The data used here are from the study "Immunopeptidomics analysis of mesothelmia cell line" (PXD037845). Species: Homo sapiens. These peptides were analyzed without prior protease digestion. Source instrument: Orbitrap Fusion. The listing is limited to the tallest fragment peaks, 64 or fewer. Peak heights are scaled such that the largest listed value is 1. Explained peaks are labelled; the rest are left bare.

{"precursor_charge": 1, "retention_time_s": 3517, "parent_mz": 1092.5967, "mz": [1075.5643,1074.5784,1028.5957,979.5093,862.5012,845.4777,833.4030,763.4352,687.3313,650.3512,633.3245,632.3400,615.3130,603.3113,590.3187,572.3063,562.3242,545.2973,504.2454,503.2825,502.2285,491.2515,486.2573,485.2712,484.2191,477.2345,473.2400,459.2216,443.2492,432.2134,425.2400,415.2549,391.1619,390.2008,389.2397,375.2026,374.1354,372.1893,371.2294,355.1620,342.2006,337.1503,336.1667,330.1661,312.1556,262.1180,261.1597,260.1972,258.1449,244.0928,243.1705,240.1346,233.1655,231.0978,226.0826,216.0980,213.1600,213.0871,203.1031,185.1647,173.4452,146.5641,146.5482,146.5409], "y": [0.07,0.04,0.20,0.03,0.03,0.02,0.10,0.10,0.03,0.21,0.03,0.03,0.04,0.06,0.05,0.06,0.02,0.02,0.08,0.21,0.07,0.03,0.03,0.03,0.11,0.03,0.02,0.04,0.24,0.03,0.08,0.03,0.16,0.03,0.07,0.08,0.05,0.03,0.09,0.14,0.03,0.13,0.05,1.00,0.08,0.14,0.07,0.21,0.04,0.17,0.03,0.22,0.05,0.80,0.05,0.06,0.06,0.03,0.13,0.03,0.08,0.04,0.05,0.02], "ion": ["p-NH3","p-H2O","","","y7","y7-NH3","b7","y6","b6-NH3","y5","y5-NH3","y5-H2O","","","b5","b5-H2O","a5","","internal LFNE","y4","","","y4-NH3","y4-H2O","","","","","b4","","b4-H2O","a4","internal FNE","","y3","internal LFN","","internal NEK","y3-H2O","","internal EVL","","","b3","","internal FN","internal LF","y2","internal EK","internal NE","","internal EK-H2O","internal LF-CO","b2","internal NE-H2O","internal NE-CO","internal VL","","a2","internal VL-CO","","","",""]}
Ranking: {"TEVLFNEKI": "confident, 99%"}
Elemental formula: C50H81N11O16
Matched intensity: 78%
Backbone bonds with an ion: 6 of 8
Protein: Eukaryotic translation initiation factor 5 (EIF5, P55010)
Order taken from the database: T1-E2, K8-I9